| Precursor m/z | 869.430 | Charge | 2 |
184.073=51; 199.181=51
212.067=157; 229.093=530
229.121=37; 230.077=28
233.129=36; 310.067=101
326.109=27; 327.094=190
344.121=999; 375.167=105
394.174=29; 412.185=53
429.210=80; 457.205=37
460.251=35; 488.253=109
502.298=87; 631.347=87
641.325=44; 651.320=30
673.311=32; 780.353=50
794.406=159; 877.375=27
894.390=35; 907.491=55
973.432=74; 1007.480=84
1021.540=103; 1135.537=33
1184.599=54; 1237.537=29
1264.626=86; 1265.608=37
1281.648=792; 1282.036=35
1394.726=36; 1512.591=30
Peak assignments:
b2-NH3	212.07
b2	229.09
int. DI	229.12
int. ND	230.08
b3-H2O	326.11
b3-NH3	327.09
b3	344.12
int. PYN	375.17
a4	429.21
b4	457.21
int. IPYN	488.25
y4	502.30
y5	631.35
y10^2	641.33
int. PYNIYE	780.35
y6	794.41
y7	907.49
y8	1021.54
y9	1184.60
y10-NH3	1264.63
y10	1281.65
y11	1394.73
Call: NNDIPYNIYENLQK [very strong]
PTMs: none | Theoretical neutral mass: 1736.8370 Da | Explained intensity: 83% | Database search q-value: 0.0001 | Measured neutral mass: 1736.845 Da | Residues the ladder does not order: N11-K14

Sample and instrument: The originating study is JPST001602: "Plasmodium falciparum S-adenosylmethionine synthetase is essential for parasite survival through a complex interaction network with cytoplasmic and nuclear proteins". Sample conditions: organism: Plasmodium falciparum; strain: NF54; extract: streptavidin pull-down of biotinylated proteins; method: nanoLC-MS/MS Orbitrap Exploris 480 DDA positive mode. Protein digestion was performed with trypsin. MS2 fragmentation method: HCD.